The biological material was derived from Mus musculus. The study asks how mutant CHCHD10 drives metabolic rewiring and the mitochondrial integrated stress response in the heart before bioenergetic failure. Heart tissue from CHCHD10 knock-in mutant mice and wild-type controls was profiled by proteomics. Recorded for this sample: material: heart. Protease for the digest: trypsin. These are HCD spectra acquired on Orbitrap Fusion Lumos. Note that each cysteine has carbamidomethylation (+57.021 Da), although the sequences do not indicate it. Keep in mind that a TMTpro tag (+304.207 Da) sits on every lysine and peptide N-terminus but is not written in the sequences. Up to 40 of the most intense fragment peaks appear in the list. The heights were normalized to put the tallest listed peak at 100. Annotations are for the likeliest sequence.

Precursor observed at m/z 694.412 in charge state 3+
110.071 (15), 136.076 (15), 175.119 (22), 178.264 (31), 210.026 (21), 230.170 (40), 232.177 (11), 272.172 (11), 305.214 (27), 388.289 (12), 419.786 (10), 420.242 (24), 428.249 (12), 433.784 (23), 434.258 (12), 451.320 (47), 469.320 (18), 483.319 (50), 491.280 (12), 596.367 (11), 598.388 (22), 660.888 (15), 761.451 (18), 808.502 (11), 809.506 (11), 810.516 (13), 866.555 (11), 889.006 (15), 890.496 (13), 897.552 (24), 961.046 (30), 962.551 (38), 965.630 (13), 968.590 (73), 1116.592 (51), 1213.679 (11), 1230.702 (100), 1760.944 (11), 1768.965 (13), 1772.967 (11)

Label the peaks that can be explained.
y1 +K	451.320
y2 +F	598.388
y3 +Y	761.451
y4 +E	890.496
y6 +PE	1116.592
b1 +E	434.258
b2 +K	866.555
b2^2	433.784
b3 +V	965.630
b3^2	483.319
b5^2 +PE	596.367
b6^2 +E	660.888
imm(Y)	136.076
whole tag	305.214

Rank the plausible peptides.
EKVPEEYFK - near certain, 99%

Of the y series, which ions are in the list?
y1, y2, y3, y4 and y6.

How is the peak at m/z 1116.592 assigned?
Identity of m/z 1116.592: y6 - the last 6 residues (PEEYFK), charge 1+.